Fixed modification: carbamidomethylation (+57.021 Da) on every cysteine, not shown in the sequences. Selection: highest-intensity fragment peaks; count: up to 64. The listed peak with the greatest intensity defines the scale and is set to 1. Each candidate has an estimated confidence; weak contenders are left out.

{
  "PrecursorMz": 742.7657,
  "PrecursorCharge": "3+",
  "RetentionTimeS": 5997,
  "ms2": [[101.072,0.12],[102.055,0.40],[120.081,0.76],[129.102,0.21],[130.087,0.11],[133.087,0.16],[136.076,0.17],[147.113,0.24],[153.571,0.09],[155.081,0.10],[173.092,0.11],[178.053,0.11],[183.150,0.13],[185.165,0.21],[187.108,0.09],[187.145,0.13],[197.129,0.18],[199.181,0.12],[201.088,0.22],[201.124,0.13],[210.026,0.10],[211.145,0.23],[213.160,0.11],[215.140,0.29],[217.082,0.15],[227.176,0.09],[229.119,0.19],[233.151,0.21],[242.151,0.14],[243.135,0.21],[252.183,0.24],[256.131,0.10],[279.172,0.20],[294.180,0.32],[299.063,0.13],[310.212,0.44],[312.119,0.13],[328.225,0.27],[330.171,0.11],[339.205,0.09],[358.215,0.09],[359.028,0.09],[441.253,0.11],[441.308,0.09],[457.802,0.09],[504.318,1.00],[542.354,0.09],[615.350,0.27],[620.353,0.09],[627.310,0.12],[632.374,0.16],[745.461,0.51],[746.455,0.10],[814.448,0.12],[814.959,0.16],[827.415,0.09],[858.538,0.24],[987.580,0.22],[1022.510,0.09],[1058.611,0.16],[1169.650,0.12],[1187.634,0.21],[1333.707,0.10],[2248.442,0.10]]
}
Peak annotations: 101.072 imm(Q), 102.055 imm(E), 120.081 imm(F), 129.102 y1-H2O, 130.087 y1-NH3, 147.113 y1, 155.081 GP internal, 173.092 EA-CO internal, 183.150 PL-CO internal, 187.145 a2, 197.129 b2-H2O, 199.181 LL-CO internal, 201.088 EA internal, 201.124 VE-CO internal, 211.145 PL internal, 215.140 b2, 227.176 LL internal, 229.119 VE internal, 242.151 LQ internal, 243.135 EL internal, 294.180 y2, 310.212 b3-H2O, 328.225 b3, 441.308 b4, 504.318 y4, 542.354 b5, 615.350 y5-NH3, 632.374 y5, 745.461 y6, 814.448 y14 2+, 858.538 y7, 987.580 y8, 1058.611 y9, 1169.650 y10-H2O
Candidate peptides:
1. LTLLTGPPFVEAELLQPLFK - 99%
Chemical formula: C108H172N22O28
Calculated monoisotopic mass: 2225.2711 Da
Error: +1.9 ppm
Intensity explained: 68%
Bond coverage: 13 of 19
Neutral mass: 2225.275 Da
Order not fixed by the main ion series: L1-T2, P7-E11, P17-L18

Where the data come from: Source species: Marchantia polymorpha. Protease for the digest: trypsin. The instrument was Q Exactive, and the fragmentation method was HCD.